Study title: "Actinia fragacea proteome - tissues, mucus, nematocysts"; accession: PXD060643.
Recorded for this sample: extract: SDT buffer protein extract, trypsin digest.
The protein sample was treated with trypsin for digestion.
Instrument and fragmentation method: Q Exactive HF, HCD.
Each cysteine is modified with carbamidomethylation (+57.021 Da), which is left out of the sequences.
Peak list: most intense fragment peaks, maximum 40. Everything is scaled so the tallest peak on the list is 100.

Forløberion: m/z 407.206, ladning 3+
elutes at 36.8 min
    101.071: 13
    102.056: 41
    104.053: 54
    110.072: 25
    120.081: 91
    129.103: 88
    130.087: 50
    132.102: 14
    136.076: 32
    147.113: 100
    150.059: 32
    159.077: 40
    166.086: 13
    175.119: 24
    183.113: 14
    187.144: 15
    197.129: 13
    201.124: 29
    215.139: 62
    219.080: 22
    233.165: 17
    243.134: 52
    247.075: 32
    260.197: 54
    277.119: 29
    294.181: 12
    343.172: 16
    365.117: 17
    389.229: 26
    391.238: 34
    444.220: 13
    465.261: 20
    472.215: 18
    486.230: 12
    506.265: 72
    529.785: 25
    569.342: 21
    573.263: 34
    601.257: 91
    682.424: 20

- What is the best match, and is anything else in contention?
  DAREEIDMLK - secure, 99%

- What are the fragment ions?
  immonium E 102.056 | immonium M 104.053 | y1-H2O 129.103 | y1-NH3 130.087 | y1 147.113 | a2 159.077 | y2 260.197 | b3 343.172 | y3 391.238 | a4 444.220 | b4 472.215 | internal AREE 486.230 | y4 506.265 | a5 573.263 | b5 601.257

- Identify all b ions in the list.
  b3, b4 and b5.

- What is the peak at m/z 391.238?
  The peak at m/z 391.238 is the ion y3, which here means the last 3 residues (MLK), charge 1+.